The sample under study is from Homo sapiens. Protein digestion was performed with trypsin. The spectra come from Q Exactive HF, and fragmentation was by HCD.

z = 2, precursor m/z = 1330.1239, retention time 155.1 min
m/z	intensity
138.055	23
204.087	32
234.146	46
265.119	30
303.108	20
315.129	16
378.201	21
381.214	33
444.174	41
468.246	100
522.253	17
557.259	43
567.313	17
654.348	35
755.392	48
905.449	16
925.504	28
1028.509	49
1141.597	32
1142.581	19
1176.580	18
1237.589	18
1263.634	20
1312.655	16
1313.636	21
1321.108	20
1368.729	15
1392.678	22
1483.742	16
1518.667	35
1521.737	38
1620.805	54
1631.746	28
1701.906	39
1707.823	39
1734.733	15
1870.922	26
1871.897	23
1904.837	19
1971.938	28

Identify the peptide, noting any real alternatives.
ADQELMTYSHDNIICGITSVSFSK [almost certain]

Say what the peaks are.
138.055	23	?
204.087	32	?
234.146	46	y2
265.119	30	internal TY
303.108	20	?
315.129	16	b3
378.201	21	?
381.214	33	y3
444.174	41	b4
468.246	100	y4
522.253	17	?
557.259	43	b5
567.313	17	y5
654.348	35	y6
755.392	48	y7
905.449	16	?
925.504	28	y9
1028.509	49	y10
1141.597	32	y11
1142.581	19	?
1176.580	18	?
1237.589	18	?
1263.634	20	?
1312.655	16	?
1313.636	21	?
1321.108	20	parent-H2O^2
1368.729	15	y13
1392.678	22	?
1483.742	16	y14
1518.667	35	b13
1521.737	38	?
1620.805	54	y15
1631.746	28	b14
1701.906	39	?
1707.823	39	y16
1734.733	15	b15
1870.922	26	y17
1871.897	23	?
1904.837	19	b17
1971.938	28	y18

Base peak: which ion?
m/z 468.246 represents y4, namely the last 4 residues (SFSK), charge 1+.

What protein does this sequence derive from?
Guanine nucleotide-binding protein G(I)/G(S)/G(T) subunit beta-1 (GNB1, P62873), residues 257 to 280.

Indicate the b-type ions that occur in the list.
b3, b4, b5, b13, b14, b15 and b17.

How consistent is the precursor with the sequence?
+1.0 ppm, based on a calculated m/z of 1330.1226.